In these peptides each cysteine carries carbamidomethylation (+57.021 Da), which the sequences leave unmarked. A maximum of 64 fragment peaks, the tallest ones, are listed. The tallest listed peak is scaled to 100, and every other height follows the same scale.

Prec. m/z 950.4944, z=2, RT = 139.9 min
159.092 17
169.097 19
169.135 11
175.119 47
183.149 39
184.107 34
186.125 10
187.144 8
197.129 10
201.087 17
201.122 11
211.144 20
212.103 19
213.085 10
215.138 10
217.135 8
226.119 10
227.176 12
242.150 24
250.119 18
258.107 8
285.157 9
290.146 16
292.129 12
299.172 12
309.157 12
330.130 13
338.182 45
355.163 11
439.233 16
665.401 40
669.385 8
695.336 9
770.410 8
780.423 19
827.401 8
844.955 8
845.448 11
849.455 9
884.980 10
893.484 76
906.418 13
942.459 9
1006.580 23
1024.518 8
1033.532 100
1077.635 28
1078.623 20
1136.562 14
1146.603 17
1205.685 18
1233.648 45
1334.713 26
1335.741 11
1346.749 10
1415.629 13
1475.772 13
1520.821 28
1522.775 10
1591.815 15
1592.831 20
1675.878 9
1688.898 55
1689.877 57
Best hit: NPPAGEEQALLDLITYR
Estimated probability: 99%
Could also be: none found
Chemical formula: C84H134N22O28
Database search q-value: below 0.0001
Protein's organism: Cupriavidus metallidurans
Measured neutral mass: 1898.974 Da
Ion assignments:
159.092 17 ?
169.097 19 internal PA
169.135 11 ?
175.119 47 y(1)+
183.149 39 ?
184.107 34 a(2)+
186.125 10 ?
187.144 8 internal IT-CO
197.129 10 internal IT-H2O
201.087 17 ?
201.122 11 ?
211.144 20 ?
212.103 19 b(2)+
213.085 10 ?
215.138 10 internal IT
217.135 8 ?
226.119 10 internal PAG
227.176 12 internal LL
242.150 24 ?
250.119 18 ?
258.107 8 internal EQ
285.157 9 ?
290.146 16 ?
292.129 12 b(3)-NH3+
299.172 12 ?
309.157 12 b(3)+
330.130 13 ?
338.182 45 y(2)+
355.163 11 internal PAGE
439.233 16 y(3)+
665.401 40 y(5)+
669.385 8 ?
695.336 9 ?
770.410 8 ?
780.423 19 y(6)+
827.401 8 ?
844.955 8 y(15)++
845.448 11 ?
849.455 9 ?
884.980 10 ?
893.484 76 y(16)++
906.418 13 ?
942.459 9 ?
1006.580 23 y(8)+
1024.518 8 ?
1033.532 100 ?
1077.635 28 y(9)+
1078.623 20 ?
1136.562 14 ?
1146.603 17 ?
1205.685 18 y(10)+
1233.648 45 ?
1334.713 26 y(11)+
1335.741 11 ?
1346.749 10 ?
1415.629 13 ?
1475.772 13 ?
1520.821 28 y(13)+
1522.775 10 ?
1591.815 15 y(14)+
1592.831 20 y(14)+ M+1
1675.878 9 ?
1688.898 55 y(15)+
1689.877 57 ?

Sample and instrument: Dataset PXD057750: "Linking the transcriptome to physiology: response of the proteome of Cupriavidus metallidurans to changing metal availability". Material from Cupriavidus metallidurans CH34 was analysed. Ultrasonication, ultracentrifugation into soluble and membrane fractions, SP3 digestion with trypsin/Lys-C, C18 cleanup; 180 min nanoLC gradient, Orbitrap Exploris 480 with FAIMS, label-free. Experimental condition: medium: Tris-buffered mineral salt medium with sodium gluconate. The digesting enzyme was trypsin. Instrument: Orbitrap Exploris 480 (fragmentation by HCD).